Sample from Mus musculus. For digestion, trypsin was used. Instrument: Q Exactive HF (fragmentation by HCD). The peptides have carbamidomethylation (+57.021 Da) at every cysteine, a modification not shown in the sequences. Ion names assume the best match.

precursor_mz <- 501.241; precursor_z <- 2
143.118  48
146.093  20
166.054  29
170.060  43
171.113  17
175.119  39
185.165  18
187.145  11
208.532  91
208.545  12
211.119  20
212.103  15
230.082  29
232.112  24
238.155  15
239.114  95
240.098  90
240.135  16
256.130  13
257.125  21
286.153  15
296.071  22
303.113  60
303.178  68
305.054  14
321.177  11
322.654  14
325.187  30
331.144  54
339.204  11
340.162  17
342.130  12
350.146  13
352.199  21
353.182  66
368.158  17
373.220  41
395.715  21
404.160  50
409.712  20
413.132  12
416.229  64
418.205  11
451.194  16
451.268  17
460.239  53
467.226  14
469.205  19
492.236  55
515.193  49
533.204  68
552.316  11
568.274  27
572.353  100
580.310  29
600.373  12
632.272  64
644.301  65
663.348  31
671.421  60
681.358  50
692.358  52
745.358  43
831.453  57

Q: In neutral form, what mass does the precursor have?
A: Mass (neutral) 1000.467 Da, computed as (m/z − 1.00728) × 2.

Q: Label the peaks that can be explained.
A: 166.054 y1 | 303.113 y2 | 404.160 y3 | 533.204 y4 | 632.272 y5 | 745.358 y6 | 257.125 b2 | 340.162 y3-CH4SO | 469.205 y4-CH4SO | 515.193 y4-H2O | 568.274 y5-CH4SO | 239.114 b2-H2O | 240.098 b2-NH3 | 352.199 b3-H2O | 353.182 b3-NH3 | 451.268 b4-H2O | 580.310 b5-H2O | 681.358 b6-H2O | 409.712 b7-H2O^2+ | 492.236 parent-H2O^2+ | 350.146 int. ETH-H2O | 368.158 int. ETH | 467.226 int. VETH

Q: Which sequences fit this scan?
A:
  QQLVETHM[+15.9949], 98%

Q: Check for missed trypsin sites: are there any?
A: No missed cleavages.

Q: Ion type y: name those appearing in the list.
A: y1, y2, y3, y4, y5 and y6.

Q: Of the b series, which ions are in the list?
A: b2.